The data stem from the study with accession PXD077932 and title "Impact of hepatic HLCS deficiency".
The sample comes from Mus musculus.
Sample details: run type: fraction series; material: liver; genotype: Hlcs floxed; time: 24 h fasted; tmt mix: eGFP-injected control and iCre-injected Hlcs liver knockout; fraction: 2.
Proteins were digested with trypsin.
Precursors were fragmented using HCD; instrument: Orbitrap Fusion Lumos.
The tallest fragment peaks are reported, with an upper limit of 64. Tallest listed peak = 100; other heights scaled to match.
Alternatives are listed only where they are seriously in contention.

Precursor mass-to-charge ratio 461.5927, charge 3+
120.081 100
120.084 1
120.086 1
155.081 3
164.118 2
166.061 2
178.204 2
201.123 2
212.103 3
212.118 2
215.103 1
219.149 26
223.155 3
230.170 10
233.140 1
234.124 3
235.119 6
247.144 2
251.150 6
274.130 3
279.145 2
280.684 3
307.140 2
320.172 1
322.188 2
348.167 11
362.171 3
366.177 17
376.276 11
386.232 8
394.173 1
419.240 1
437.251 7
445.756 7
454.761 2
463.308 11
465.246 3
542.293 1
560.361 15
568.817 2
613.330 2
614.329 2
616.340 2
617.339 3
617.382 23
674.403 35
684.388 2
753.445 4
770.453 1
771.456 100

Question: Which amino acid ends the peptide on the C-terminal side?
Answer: The residue is lysine (K).

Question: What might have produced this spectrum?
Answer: FVDLHPGGPSK[+229.1629]
Match probability: 99%

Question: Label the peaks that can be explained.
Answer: 120.081 [immonium F], 155.081 [int(PG)], 212.103 [int(PGG)], 215.103 [int(VD)], 219.149 [a2], 223.155 [y2-H2O^2], 230.170 [intact tag], 235.119 [int(HP)], 247.144 [b2], 251.150 [int(LH)], 280.684 [y3^2], 362.171 [b3], 366.177 [int(DLH)], 376.276 [y1], 386.232 [y6^2], 445.756 [y7-H2O^2], 454.761 [y7^2], 463.308 [y2], 465.246 [int(VDLH)], 560.361 [y3], 568.817 [y9^2], 617.382 [y4], 674.403 [y5], 753.445 [y6-H2O], 771.456 [y6]